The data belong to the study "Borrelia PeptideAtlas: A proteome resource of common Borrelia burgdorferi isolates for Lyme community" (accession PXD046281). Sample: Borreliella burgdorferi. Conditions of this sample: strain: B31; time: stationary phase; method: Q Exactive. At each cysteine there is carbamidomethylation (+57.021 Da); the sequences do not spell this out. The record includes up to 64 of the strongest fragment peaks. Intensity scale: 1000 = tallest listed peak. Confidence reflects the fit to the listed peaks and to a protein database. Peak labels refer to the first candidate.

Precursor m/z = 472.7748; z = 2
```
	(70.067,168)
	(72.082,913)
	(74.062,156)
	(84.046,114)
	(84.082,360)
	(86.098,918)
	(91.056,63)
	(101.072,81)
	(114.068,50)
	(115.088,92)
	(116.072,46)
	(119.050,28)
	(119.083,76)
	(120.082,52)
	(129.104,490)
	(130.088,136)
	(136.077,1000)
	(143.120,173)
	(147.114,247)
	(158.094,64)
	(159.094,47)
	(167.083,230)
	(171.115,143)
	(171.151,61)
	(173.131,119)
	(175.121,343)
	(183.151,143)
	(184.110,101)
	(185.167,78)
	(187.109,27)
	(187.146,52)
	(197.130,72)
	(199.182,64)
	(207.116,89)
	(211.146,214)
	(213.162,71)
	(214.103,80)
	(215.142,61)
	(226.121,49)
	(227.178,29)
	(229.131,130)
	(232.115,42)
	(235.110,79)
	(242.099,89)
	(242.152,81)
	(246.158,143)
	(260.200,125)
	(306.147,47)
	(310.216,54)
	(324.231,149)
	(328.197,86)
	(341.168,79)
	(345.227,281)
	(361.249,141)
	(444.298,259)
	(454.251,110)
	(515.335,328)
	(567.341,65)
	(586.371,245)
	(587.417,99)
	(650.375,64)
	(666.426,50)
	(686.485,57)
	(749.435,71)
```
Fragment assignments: 147.114 y1 +K | 260.200 y2 +L | 361.249 y3 +T | 587.417 y5 +II | 686.485 y6 +V | 129.104 y1-H2O | 130.088 y1-NH3 | 84.046 a1 | 72.082 imm(V) | 74.062 imm(T) | 84.082 imm(K-NH3) | 86.098 imm(L/I) | 101.072 imm(Q)
Ranked matches:
- (pyro)-QM(ox)VIITLK, 0.99
PTMs: cyclisation to pyroglutamate on the N-terminus and oxidation on M2
Elemental formula: C43H77N9O12S
Calculated monoisotopic mass: 943.5412 Da
Mass error: -6.6 ppm
Neutral mass: 943.535 Da
Residues the ladder does not order: Q1-M2